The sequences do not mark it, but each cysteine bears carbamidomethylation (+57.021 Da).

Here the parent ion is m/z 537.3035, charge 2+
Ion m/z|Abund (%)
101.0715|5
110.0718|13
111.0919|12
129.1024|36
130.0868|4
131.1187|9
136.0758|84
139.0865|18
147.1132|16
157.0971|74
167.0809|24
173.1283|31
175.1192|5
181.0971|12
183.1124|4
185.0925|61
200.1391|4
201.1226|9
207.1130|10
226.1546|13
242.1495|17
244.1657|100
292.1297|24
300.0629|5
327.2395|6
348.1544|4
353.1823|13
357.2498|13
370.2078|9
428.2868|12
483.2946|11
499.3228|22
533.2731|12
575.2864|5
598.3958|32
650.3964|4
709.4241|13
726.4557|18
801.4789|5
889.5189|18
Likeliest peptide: [+42.0106]-AAYQVAALPK, probability 0.85; or something unlisted, probability 0.15
Modifications: acetylation on the N-terminus
Formula: C50H80N12O14
Calculated mass: 1072.5917 Da
Error: +0.7 ppm
Bond coverage: 8 of 9
From protein: 2-iminobutanoate/2-iminopropanoate deaminase (RIDA, P52758)
Order not shown by the fragments: A1-A2
Assigned peaks: 147.1132 = y1; 244.1657 = y2; 357.2498 = y3; 428.2868 = y4; 499.3228 = y5; 598.3958 = y6; 726.4557 = y7; 889.5189 = y8; 185.0925 = b2; 348.1544 = b3; 575.2864 = b5; 129.1024 = y1-18; 130.0868 = y1-17; 226.1546 = y2-18; 709.4241 = y7-17; 167.0809 = b2-18; 157.0971 = a2; 242.1495 = internal VAA; 292.1297 = internal YQ; 370.2078 = internal QVAA; 101.0715 = Q immonium; 136.0758 = Y immonium

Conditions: The biological material was derived from Homo sapiens. Sample details: run type: fraction series; material: kidney cortex biopsy, pooled; fraction: gel slice 23. enzyme=trypsin. What were the spectra measured on? Q Exactive HF.